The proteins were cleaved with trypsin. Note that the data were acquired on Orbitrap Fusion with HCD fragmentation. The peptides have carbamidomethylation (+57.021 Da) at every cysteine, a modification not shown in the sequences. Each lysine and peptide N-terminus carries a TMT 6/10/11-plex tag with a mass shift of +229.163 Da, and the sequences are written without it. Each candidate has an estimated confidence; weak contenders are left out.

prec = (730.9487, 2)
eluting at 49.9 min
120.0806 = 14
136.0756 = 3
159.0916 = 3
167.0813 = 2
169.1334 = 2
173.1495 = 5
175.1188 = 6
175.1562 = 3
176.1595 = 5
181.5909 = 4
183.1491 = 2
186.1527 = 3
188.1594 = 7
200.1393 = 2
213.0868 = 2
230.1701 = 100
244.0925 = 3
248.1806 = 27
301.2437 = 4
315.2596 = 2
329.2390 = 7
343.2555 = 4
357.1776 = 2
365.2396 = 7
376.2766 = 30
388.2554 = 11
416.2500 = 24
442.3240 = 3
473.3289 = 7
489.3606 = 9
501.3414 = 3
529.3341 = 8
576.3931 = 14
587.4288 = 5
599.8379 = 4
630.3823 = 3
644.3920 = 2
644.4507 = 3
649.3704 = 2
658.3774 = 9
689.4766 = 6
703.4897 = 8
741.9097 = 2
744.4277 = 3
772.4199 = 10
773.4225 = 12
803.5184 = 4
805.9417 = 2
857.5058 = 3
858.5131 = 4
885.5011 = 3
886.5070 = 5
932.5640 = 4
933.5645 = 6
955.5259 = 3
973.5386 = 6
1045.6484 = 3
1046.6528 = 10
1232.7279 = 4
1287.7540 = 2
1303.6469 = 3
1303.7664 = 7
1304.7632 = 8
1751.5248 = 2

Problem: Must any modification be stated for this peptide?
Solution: None.

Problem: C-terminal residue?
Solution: Lysine (K)

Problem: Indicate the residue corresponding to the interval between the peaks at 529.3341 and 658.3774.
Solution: With a residue mass of 129.0426, glutamate (E) matches the gap of 129.0433.

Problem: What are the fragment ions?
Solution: W immonium 159.0916, tag ion 230.1701, int. LEN 357.1776, y1 376.2766, a1 388.2554, b1 416.2500, y2 489.3606, a2 501.3414, b2 529.3341, y3 576.3931, a3 630.3823, b3 658.3774, y4 689.4766, a4 744.4277, b4 772.4199, y5 803.5184, a5 857.5058, a5+i 858.5131, b5 885.5011, y6 932.5640, y7 1045.6484

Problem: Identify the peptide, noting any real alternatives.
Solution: WLENISLK 0.99

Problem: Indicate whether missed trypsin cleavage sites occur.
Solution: Zero.

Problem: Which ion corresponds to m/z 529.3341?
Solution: The ion observed at m/z 529.3341 is b2. It represents the first 2 residues (WL), charge 1+.

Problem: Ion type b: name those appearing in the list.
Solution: b1, b2, b3, b4 and b5.

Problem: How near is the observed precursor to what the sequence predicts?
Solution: Referenced to the computed m/z of 730.9475, the error is +1.6 ppm.